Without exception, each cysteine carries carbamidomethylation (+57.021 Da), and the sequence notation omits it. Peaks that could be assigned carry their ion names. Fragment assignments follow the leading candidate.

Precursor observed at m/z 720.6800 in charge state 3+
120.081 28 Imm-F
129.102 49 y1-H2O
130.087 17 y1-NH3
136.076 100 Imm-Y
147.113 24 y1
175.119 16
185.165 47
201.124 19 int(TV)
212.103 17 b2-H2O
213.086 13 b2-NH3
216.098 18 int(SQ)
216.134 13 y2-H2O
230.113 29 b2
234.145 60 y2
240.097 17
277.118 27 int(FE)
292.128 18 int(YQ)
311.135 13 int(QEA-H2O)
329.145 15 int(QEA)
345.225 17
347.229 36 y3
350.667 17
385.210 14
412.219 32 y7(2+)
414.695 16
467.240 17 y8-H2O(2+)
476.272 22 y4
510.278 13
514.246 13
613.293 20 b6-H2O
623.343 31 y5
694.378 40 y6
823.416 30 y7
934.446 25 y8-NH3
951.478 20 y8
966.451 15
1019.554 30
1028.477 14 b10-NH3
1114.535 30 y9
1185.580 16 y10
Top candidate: QTTVSNSQQAYQEAFEISK selected as M+1, 0.90
Modifications: none
Calculated mass: 2158.0178 Da
Backbone bonds with an ion: 11 of 18
Source protein: 14-3-3 protein beta/alpha (YWHAB, P31946)
Residues whose order the peaks leave open: Q1-T2, T3-Q9

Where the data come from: The sample derives from Homo sapiens. enzyme=trypsin. Fragmentation method: HCD.